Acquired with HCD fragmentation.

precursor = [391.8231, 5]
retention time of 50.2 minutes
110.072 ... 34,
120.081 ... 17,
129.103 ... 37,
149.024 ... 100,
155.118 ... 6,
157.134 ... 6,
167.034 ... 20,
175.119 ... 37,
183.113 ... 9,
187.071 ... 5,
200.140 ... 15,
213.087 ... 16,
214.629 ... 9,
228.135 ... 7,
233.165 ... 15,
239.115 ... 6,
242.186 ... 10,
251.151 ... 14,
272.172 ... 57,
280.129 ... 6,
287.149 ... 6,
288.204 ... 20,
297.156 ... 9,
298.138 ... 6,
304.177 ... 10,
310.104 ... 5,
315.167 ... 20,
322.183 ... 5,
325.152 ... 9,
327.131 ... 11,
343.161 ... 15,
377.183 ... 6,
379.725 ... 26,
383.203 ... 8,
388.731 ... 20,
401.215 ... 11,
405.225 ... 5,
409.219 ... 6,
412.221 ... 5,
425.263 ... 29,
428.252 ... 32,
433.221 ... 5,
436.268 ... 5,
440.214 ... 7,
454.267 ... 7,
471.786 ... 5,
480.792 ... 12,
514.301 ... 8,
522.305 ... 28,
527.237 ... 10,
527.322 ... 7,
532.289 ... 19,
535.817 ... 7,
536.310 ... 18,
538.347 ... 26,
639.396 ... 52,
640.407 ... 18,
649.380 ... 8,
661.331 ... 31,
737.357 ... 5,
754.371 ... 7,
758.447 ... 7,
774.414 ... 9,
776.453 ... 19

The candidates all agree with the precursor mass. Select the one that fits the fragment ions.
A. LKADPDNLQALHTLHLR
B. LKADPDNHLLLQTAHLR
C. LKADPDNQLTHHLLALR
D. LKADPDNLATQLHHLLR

Select A (LKADPDNLQALHTLHLR). Matched b and y fragment ions: 12 for A, 7 for B, 7 for C and 7 for D.

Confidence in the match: near certain
Ions assigned:
imm(H): 110.072
y1: 175.119
b4++: 214.629
b2: 242.186
y2: 288.204
int. KAD: 315.167
int. PDN: 327.131
int. DNL: 343.161
y6-H2O++: 379.725
y6++: 388.731
int. KADP: 412.221
y3: 425.263
b4: 428.252
y7-H2O++: 436.268
int. PDNL: 440.214
y8-H2O++: 471.786
y8++: 480.792
y9-H2O++: 535.817
y9-NH3++: 536.310
y4: 538.347
y5: 639.396
y11-H2O++: 649.380
b7: 754.371
y6-H2O: 758.447
y6: 776.453